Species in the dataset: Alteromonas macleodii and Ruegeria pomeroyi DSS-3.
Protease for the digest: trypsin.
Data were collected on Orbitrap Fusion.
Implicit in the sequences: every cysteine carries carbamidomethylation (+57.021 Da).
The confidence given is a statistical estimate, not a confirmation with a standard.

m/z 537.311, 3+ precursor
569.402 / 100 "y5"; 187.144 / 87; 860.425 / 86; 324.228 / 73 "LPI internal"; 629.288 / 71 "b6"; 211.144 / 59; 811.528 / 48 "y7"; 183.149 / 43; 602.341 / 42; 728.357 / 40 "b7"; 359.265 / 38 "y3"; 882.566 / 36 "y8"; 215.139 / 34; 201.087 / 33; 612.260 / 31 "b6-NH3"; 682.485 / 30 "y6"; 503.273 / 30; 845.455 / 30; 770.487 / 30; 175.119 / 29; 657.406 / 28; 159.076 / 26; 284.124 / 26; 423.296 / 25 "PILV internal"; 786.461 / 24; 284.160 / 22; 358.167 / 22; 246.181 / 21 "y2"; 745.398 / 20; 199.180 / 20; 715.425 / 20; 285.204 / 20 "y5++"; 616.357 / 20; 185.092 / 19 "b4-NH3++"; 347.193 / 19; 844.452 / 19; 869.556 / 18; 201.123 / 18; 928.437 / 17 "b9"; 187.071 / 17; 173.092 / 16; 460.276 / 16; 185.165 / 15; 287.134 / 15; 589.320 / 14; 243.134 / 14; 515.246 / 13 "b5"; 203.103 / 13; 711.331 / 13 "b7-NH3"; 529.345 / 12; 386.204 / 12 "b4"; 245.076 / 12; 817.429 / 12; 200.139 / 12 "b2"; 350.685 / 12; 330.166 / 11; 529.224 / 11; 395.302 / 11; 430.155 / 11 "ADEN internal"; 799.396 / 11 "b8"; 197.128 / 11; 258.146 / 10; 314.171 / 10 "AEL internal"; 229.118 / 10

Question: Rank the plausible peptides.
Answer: AKADENVAELPILVK (99%)
Probably co-isolated: MKPADFTDLEIAEK, charge 3, m/z 536.60; its peaks: y3 = 347.193 | y4 = 460.276 | y5 = 589.320 | y7 = 817.429